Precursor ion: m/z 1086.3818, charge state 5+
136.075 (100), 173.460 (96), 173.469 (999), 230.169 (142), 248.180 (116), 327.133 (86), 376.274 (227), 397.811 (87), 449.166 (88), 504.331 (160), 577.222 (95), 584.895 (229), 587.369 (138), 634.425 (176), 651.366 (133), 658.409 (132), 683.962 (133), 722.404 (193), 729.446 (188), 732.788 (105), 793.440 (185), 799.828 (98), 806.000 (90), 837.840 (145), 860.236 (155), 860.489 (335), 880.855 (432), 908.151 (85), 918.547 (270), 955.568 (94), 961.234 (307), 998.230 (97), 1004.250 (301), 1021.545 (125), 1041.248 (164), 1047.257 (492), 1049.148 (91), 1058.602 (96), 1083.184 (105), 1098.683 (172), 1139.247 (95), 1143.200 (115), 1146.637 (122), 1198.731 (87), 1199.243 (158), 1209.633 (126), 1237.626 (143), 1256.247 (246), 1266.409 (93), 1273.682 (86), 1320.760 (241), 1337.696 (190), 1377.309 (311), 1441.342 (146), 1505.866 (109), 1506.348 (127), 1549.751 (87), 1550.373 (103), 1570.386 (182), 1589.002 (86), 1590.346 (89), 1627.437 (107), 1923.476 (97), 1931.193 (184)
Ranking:
1. [+229.1629]-K[+229.1629]LQINLVVEDEK[+229.1629]VSLDELQEEIQGFEDYVQSTDIAAM[+15.9949]QK[+229.1629] [99%]
PTMs: a TMT 6/10/11-plex tag on the N-terminus, a TMT 6/10/11-plex tag on K1, a TMT 6/10/11-plex tag on K12, oxidation on M37 and a TMT 6/10/11-plex tag on K39 | Calculated mass: 5426.8830 Da | Mass error: -1.9 ppm | Matched intensity: 63% | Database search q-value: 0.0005 | Protein match: Elongation factor 1-beta (CTHT_0047780, G0SAU1) | Position in protein: 187-225
Explained peaks: immonium Y at 136.075, intact tag at 230.169, y_1+ at 376.274, internal-GFED at 449.166, y_2+ at 504.331, b_6++ at 584.895, y_3-CH4SO+ at 587.369, b_7++ at 634.425, y_3+ at 651.366, y_4-CH4SO+ at 658.409, b_8++ at 683.962, y_4+ at 722.404, y_5-CH4SO+ at 729.446, b_13+++ at 732.788, y_5+ at 793.440, b_10++ at 806.000, b_16+++ at 837.840, b_17+++ at 880.855, b_18+++ at 918.547, b_19+++ at 961.234, b_20+++ at 1004.250, y_7+ at 1021.545, b_21+++ at 1047.257, b_12++ at 1049.148, y_8-CH4SO+ at 1058.602, b_13++ at 1098.683, b_24+++ at 1146.637, b_15++ at 1198.731, b_15++ iso1 at 1199.243, y_9+ at 1209.633, b_16++ at 1256.247, b_17++ at 1320.760, y_10+ at 1337.696, b_18++ at 1377.309, b_19++ at 1441.342, b_20++ at 1505.866, b_21++ at 1570.386

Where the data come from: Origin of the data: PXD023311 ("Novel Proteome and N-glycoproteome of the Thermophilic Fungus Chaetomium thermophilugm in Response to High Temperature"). Organism of origin: Thermochaetoides thermophila. The sample: strain: CGMCC 3.17990; material: mycelium; medium: CCM medium; time: 3 days growth; temperature: 30, 50 and 55 °C mixed in one TMT set; fraction: 18. The proteins underwent trypsin digestion. Fragmentation by HCD; spectra measured on Q Exactive Plus.